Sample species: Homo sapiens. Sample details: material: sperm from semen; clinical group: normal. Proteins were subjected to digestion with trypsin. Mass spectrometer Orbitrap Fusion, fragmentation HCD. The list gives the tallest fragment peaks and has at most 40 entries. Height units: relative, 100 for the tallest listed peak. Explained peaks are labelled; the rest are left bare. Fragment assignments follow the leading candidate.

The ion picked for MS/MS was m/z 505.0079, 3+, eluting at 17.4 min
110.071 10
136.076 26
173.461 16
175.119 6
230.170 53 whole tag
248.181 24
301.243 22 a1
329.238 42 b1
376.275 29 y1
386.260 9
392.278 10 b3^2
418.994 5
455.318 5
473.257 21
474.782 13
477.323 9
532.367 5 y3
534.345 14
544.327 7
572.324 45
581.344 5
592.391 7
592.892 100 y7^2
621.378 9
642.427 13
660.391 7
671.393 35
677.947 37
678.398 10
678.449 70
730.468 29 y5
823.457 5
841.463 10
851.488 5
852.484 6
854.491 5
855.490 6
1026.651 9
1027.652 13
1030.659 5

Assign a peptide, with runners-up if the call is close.
(+229.16)-VPK(+229.16)PTGVK(+229.16) (prob. 0.95)

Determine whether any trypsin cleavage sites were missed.
Zero.

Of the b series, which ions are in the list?
b1 and b3.

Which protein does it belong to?
Serine/threonine-protein kinase MRCK beta (CDC42BPB, Q9Y5S2), residues 1104 to 1111.

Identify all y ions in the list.
y1, y3, y5 and y7.